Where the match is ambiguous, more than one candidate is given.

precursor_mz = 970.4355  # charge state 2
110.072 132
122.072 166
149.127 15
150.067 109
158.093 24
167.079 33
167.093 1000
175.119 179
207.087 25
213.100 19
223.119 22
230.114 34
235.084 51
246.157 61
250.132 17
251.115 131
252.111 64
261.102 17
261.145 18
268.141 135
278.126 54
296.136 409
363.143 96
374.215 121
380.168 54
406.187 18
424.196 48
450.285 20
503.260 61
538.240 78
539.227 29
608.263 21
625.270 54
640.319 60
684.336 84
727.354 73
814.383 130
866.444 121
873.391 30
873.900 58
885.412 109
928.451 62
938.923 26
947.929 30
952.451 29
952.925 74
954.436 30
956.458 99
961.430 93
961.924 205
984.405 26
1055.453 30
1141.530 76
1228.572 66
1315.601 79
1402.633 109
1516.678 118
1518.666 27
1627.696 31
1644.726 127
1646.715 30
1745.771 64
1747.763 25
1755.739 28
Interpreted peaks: a1 (167.093); b2 (296.136); precursor-NH3++ (961.924); y1 (175.119); a2 (268.141); immonium H (110.072); y7 (814.383); y16 (1644.726); y3 (374.215); y15 (1516.678); y8 (885.412); y14 (1402.633); y9 (956.458); precursor-H2O++ (961.430); y13 (1315.601); b4 (538.240); y11 (1141.530); y6 (727.354); y12 (1228.572); y17 (1745.771); y2 (246.157); y4 (503.260); y5 (640.319); y17++ isotope (873.900); b2-H2O (278.126); b5 (625.270); b3 (424.196); TQ internal (230.114); y16-NH3 (1627.696); b10 (1055.453); y17++ (873.391); b9 (984.405); y1-NH3 (158.093); b3-H2O (406.187)
Top hit: (+57.02)-HTQNSSSGQAASSHEQAR [50%] or H(+57.02)TQNSSSGQAASSHEQAR [40%]
The fragments leave the site open.
Species: Homo sapiens
Precursor neutral mass: 1938.856 Da

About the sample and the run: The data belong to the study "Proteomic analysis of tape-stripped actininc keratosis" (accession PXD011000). Sample origin: Homo sapiens. The study evaluates tape stripping of the stratum corneum as a non-invasive way to profile the skin proteome in actinic keratosis. Tape strips from lesional and normal skin of five patients were analysed by label-free LC-MS/MS, each in two technical replicate injections. The sample: material: skin stratum corneum (tape strip); clinical group: actinic keratosis lesion. For digestion, trypsin was used. Which instrument and fragmentation? Q Exactive and HCD.